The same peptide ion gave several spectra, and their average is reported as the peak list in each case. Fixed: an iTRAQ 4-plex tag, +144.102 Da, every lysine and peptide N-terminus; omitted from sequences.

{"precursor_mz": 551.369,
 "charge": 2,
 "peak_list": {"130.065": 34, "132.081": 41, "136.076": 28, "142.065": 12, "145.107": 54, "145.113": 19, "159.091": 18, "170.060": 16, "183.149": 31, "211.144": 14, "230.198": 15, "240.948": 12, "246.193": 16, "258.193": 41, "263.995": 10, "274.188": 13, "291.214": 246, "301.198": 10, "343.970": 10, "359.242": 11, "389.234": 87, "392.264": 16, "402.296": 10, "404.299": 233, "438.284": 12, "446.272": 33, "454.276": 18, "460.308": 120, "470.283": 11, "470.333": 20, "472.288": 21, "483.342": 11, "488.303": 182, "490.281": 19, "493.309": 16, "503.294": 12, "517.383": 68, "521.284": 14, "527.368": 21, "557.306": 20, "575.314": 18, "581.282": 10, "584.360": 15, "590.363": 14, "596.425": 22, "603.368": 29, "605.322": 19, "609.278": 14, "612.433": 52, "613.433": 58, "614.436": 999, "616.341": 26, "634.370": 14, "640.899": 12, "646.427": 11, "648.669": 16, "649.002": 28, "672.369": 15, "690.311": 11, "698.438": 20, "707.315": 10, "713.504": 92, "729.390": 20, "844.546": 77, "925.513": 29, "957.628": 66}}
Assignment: LMVPLLK
How sure: firm, 99%
Modified residues: only the fixed ones
Chemical formula: C47[13C]6H96N10[15N]2O10S
Intensity explained: 70%
Fragment matches: y1 at 291.214, y2 at 404.299, y3 at 517.383, y4 at 614.436, y5 at 713.504, y6 at 844.546, b1 at 258.193, b2 at 389.234, b3 at 488.303, b5 at 698.438, y1-NH3 at 274.188, y4-H2O at 596.425, a1 at 230.198, a3 at 460.308, int PL-CO at 183.149, int PL at 211.144, whole tag at 145.107

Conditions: Sampled organism(s): Plasmodium falciparum. MS2 fragmentation method: HCD.